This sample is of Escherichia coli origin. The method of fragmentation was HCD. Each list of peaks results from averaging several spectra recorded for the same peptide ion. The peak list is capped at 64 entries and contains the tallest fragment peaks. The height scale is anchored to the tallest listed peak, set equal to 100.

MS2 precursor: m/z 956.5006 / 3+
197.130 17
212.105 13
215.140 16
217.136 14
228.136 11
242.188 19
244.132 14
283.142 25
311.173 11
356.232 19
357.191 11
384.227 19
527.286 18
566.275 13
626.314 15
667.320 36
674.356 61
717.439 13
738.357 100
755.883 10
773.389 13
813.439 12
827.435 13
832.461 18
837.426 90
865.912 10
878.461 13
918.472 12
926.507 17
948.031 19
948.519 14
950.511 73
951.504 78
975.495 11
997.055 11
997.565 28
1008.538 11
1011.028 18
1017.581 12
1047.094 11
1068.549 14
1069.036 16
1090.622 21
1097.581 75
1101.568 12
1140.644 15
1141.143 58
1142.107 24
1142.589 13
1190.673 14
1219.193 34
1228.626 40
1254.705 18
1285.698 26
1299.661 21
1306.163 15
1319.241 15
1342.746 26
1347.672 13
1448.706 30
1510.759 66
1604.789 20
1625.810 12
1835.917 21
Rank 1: IKNLTFNGKP[Oxidation]IDPNAMFLVATNNYR 99%
Share of listed intensity explained: 44% | Bond coverage: 12 of 24 | From protein: 2',3'-cyclic-nucleotide 2'-phosphodiesterase/3'-nucleotidase (cpdB, P08331) | Taxon: Escherichia coli | Stretches of unproven order: I1-K2, L4-F6, N7-D12, P13-N14, N22-R25
Fragment annotation:
- 242.19: b2
- 283.14: int PNA
- 356.23: b3
- 566.28: y4
- 667.32: y5
- 717.44: b6
- 738.36: y6
- 755.88: y13++
- 837.43: y7
- 950.51: y8
- 951.50: y8 iso1
- 1097.58: y9
- 1228.63: y10
- 1299.66: y11
- 1510.76: y13